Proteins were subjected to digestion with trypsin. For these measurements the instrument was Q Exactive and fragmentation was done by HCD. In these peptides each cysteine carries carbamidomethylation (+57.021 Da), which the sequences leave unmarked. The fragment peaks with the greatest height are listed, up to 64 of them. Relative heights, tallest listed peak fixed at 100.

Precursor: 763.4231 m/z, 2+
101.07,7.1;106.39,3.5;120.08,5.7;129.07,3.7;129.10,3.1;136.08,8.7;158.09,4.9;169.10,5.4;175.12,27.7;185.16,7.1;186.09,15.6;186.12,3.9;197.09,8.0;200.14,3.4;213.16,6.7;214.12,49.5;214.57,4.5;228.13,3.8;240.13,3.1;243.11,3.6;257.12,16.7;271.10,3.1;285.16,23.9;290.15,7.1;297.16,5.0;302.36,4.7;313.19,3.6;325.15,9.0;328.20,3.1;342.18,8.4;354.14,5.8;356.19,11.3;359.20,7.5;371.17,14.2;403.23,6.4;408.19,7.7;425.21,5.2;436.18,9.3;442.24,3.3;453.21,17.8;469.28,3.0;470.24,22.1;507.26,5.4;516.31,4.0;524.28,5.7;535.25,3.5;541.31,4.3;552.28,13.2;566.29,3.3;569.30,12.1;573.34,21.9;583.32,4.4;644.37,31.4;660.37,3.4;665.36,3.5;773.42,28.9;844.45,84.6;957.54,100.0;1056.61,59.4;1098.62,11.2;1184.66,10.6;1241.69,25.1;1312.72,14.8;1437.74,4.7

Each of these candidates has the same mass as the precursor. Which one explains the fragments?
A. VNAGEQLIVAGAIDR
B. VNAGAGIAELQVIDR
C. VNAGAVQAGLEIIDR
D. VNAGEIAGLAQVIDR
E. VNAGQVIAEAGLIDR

VNAGQVIAEAGLIDR, labeled E. b and y ions matched to peaks: 9 for A, 12 for B, 10 for C, 9 for D and 18 for E.

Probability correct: 99%
Annotation: 101.07 imm(Q), 129.07 AG internal, 158.09 y1-NH3, 175.12 y1, 185.16 VI-CO internal, 186.09 NA internal, 186.12 a2, 197.09 b2-NH3, 200.14 QV-CO internal, 213.16 VI internal, 214.12 b2, 228.13 QV internal, 243.11 NAG internal, 257.12 AGQ internal, 285.16 b3, 290.15 y2, 325.15 b4-NH3, 342.18 b4, 356.19 AGQV internal, 371.17 NAGQ internal, 403.23 y3, 442.24 a5, 453.21 b5-NH3, 470.24 b5, 516.31 y4, 541.31 a6, 552.28 b6-NH3, 569.30 b6, 573.34 y5, 644.37 y6, 665.36 b7-NH3, 773.42 y7, 844.45 y8, 957.54 y9, 1056.61 y10, 1184.66 y11, 1241.69 y12, 1312.72 y13